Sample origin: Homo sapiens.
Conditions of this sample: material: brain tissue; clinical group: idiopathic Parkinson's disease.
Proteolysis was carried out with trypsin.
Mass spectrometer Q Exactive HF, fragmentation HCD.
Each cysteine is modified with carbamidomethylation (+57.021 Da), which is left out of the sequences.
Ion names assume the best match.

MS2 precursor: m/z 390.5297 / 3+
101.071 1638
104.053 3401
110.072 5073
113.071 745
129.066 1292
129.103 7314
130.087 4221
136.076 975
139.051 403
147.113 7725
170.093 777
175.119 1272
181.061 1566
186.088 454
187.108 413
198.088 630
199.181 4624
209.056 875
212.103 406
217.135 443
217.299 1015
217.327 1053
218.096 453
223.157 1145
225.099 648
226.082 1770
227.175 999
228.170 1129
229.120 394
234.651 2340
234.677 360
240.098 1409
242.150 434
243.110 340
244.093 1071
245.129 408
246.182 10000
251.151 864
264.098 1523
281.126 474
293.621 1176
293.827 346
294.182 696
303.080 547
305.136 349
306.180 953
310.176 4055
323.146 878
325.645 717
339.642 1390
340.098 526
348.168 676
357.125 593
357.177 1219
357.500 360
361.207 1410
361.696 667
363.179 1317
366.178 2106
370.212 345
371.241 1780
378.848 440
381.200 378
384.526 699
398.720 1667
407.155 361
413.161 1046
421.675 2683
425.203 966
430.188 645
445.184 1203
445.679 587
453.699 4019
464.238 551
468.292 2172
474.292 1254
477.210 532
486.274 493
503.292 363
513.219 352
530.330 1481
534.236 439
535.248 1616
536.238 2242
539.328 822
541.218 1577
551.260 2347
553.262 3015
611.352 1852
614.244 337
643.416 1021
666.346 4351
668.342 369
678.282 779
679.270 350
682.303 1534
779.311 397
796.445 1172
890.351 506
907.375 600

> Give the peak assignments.
246.182 y2
147.113 y1
129.103 y1-H2O
110.072 H immonium
130.087 y1-NH3
453.699 b8-H2O(2+)
104.053 M immonium
366.178 internal-HLD
611.352 y5
226.082 b2-NH3
398.720 y7(2+)
101.071 a1
541.218 b5-H2O
361.207 y3
339.642 b6-H2O(2+)
474.292 y4
228.170 y2-H2O
413.161 b4-H2O
306.180 y5(2+)
323.146 internal-GQH
678.282 b6-H2O
384.526 parent-H2O(3+)
361.696 y6-NH3(2+)
225.099 b2-H2O
907.375 b8-NH3
357.125 b3-NH3
464.238 y8(2+)
679.270 b6-NH3
370.212 y6(2+)
243.110 b2

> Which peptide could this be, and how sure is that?
QNMGQHLDVK - 0.99

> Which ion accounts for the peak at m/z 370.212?
Peak m/z 370.212 -> y6(2+): the last 6 residues (QHLDVK), charge 2+.

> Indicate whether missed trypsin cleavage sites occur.
None were missed.